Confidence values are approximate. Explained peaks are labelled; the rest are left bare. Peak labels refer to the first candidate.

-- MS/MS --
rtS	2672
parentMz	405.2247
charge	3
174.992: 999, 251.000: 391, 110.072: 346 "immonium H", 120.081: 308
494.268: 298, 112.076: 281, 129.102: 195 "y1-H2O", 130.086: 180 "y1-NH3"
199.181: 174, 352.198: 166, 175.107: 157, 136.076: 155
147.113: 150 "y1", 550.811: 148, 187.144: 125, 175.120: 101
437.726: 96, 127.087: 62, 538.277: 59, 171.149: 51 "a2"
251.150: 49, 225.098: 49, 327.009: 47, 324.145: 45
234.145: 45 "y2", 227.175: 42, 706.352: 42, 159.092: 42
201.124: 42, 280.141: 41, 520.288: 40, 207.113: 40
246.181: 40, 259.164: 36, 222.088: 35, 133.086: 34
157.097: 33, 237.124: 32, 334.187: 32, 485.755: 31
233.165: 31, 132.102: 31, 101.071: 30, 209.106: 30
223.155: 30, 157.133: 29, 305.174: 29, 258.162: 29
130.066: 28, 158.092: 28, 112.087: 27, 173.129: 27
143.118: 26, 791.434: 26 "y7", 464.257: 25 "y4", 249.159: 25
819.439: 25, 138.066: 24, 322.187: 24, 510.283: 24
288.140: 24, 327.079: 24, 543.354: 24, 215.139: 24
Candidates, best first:
- VVSHVLDMVSK (0.90)
Monoisotopic mass: 1212.6536 Da; Mass error: -1.1 ppm; Observed mass: 1212.652 Da; Order not fixed by the main ion series: V1-H4, V5-D7, M8-V9

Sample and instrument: The specimen is from Drosophila melanogaster. Protease: trypsin. These are HCD spectra acquired on Q Exactive.